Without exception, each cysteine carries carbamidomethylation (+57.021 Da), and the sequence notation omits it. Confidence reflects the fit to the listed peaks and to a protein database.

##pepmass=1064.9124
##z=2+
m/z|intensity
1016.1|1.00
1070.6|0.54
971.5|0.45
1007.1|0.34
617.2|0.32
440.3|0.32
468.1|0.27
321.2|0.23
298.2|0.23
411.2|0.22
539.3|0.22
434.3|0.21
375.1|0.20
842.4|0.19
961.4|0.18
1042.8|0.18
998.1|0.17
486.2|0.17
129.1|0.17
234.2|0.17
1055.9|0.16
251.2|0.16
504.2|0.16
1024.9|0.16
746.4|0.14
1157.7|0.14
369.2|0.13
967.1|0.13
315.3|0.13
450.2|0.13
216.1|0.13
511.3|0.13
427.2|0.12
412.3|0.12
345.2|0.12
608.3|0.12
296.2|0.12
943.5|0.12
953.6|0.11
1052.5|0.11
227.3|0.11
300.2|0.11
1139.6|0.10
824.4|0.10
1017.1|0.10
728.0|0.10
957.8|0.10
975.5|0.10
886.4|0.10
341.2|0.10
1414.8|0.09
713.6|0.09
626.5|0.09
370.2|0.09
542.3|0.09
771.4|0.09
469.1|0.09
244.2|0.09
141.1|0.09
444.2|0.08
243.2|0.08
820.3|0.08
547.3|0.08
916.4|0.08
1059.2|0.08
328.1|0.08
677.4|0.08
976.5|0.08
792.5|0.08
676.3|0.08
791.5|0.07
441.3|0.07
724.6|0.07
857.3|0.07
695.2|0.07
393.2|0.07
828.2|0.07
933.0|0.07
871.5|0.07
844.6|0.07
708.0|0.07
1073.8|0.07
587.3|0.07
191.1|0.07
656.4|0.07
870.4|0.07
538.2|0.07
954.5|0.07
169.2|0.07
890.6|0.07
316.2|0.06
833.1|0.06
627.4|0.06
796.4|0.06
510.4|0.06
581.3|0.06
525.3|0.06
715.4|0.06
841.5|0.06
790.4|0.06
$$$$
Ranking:
1) IHSNSSSEEVSQELES(+79.97)DDG (prob. 0.95)
Modified residues: phosphorylation on S16
Elemental formula: C80H126N23O43P
Calculated monoisotopic mass: 2127.8117 Da
Cleavages seen: 9 of 18
Protein's organism: Homo sapiens
Order taken from the database: I1-H2, S3-S5, S7-E8, Q12-E13, L14-D17, D18-G19
Fragment matches: y2+ 191.1 | b2+ 251.2 | y4-H3PO4+ 375.1 | b4-H2O+ 434.3 | y5-H3PO4+ 504.2 | a5+ 511.3 | b5+ 539.3 | b6-H2O+ 608.3 | y6-H3PO4+ 617.2 | b6+ 626.5 | b7-H2O+ 695.2 | y6+ 715.4 | y7-H3PO4+ 746.4 | b8-H2O+ 824.4 | b8+ 842.4 | a9+ 943.5 | y9-H3PO4+ 961.4 | b9+ 971.5 | p-H3PO4++ 1016.1 | b10-H2O+ 1052.5 | p-H2O++ 1055.9 | b10+ 1070.6 | b11-H2O+ 1139.6 | b11+ 1157.7 | b13+ 1414.8

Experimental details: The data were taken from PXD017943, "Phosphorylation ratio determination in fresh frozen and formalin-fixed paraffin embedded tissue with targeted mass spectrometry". Organism of origin: Homo sapiens. Sample conditions: material: fresh frozen brain tissue; clinical group: glioblastoma multiforme. The instrument in this experiment was Orbitrap Fusion Lumos. Fragment m/z values are accurate only to about 0.5.